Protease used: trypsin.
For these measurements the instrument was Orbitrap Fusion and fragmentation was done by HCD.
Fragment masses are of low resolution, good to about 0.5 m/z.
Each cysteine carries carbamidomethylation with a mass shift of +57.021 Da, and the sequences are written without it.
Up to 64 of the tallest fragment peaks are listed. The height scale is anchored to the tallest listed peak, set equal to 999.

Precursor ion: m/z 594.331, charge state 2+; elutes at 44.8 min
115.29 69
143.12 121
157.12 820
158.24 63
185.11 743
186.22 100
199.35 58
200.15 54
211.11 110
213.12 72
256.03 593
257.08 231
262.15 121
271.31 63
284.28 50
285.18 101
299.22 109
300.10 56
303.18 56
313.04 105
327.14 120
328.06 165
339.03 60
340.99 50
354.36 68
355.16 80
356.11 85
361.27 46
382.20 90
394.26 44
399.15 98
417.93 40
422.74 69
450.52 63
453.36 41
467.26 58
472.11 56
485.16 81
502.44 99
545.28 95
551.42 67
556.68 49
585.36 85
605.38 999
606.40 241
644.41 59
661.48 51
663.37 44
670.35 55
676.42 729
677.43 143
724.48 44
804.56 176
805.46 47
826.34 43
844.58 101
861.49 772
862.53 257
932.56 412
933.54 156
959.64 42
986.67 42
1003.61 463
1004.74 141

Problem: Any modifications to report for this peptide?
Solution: No, none to report.

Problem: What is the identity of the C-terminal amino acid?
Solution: R (arginine).

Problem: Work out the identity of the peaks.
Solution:
262.15: y2
361.27: y3
605.38: y5
676.42: y6
804.56: y7
861.49: y8
932.56: y9
1003.61: y10
502.44: y10++
185.11: b2
256.03: b3
327.14: b4
663.37: b8-NH3
157.12: a2
299.22: a4
585.36: precursor-H2O++
606.40: y5 isotope
677.43: y6 isotope
805.46: y7 isotope
862.53: y8 isotope
933.54: y9 isotope
1004.74: y10 isotope

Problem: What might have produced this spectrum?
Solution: AIAAGQAPFVSR [near certain]

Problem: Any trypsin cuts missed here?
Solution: No missed sites.